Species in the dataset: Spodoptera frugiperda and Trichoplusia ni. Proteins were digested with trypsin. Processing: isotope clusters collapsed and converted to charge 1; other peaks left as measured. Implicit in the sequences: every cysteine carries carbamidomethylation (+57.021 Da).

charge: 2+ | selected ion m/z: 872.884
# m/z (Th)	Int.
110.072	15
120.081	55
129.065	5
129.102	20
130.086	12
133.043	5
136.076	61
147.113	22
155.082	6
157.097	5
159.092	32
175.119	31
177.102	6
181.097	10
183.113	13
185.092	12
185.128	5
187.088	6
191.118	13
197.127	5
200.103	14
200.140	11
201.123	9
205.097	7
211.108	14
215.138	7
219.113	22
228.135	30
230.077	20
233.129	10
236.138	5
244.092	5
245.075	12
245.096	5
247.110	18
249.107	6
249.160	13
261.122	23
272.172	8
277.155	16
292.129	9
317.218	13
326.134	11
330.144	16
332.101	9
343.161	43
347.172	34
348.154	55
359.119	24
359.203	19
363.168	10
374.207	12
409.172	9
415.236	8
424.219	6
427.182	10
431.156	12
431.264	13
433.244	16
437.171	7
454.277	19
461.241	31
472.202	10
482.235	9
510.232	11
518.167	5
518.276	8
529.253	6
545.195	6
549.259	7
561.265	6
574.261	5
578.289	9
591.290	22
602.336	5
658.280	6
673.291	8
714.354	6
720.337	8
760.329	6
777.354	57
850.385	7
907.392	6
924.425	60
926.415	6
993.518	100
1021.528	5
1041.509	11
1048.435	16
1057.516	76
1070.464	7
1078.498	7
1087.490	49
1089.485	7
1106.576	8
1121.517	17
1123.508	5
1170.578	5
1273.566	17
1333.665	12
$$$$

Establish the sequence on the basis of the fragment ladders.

Converting the precursor at m/z 872.884 (2+) to neutral mass gives 1743.753 Da.

y ions read from the C-terminal end; the starting point is water plus a proton (19.018):
y1 147.113: +128.095 = K
y3 317.218: +170.105 = a mass that would fit A + V, or G + L/I
y4 431.264: +114.046 = N
y5 591.290: +160.026 = C(+57.02)
y6 720.337: +129.047 = E
y7 777.354: +57.017 = G
y8 924.425: +147.071 = F
y9 1087.490: +163.065 = Y
y10 1273.566: +186.076 = W
Gap from the last y ion to MH+: 471.19 = a stretch of undetermined residues

b ions in order from the N-terminus, measured from a proton (1.007):
b2 228.135: +227.128 = a mass that would fit A + R, or L/I + N, or Q + V
b3 343.161: +115.026 = D
b4 472.202: +129.041 = E
b5 658.280: +186.078 = W

These singly charged ions give only part of the sequence: <227.128>DEWYFGECN<170.105>K.

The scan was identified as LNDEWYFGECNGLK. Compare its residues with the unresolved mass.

LN weighs 227.127, for the gap of 227.128.
GL weighs 170.106, for the gap of 170.105.
Peptide mass: 1743.756 Da (calculated).

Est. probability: 99%
Assigned peaks:
136.076,imm. Y
924.425,y8
777.354,y7
120.081,imm. F
1087.490,y9
343.161,b3
159.092,imm. W
228.135,b2
359.119,internal-NDE
591.290,y5
147.113,y1
129.102,y1-H2O
1273.566,y10
211.108,b2-NH3
431.264,y4
317.218,y3
130.086,y1-NH3
431.156,internal-DEW
200.140,a2
326.134,b3-NH3
472.202,b4
332.101,internal-CNG
720.337,y6
1070.464,y9-NH3
545.195,internal-NDEW
658.280,b5
907.392,y8-NH3
760.329,y7-NH3
574.261,y5-NH3
133.043,imm. C(cam)